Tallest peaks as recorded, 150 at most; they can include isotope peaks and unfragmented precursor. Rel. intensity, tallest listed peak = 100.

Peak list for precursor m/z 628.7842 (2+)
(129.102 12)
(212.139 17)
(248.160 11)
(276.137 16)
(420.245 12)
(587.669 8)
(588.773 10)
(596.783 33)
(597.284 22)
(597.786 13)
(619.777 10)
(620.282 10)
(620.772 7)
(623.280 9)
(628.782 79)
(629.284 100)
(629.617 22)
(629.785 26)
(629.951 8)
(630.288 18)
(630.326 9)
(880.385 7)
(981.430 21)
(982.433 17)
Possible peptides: {"M[Oxidation]KTC[Carbamidomethyl]NADATTK": "90%"}
Mods: oxidation on M1 and carbamidomethylation on C4
Monoisotopic mass: 1255.5537 Da
Precursor mass error: +0.1 ppm
Explained intensity: 85%
Bond coverage: 4 of 10
Precursor neutral mass: 1255.554 Da
Fragment assignments: y_1-H2O = 129.102, b_2-CH4SO = 212.139, y_2 = 248.160, b_2 = 276.137, y_4 = 420.245, p-CH4SO 2+ = 596.783, p-CH4SO 2+ isotope = 597.284, p-CH4SO 2+ 2nd isotope = 597.786, p-H2O 2+ = 619.777, p-H2O 2+ isotope = 620.282, p 2+ = 628.782, p 2+ isotope = 629.284, p 2+ 2nd isotope = 629.785, p 2+ 3rd isotope = 630.288, y_8 = 880.385, y_9 = 981.430, y_9 isotope = 982.433

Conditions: Experimental condition: material: biological traces on historical clothing; extract: SDS-PAGE single band, trypsin digest. The peptides come from proteins digested with trypsin. Acquisition was done on Orbitrap Astral.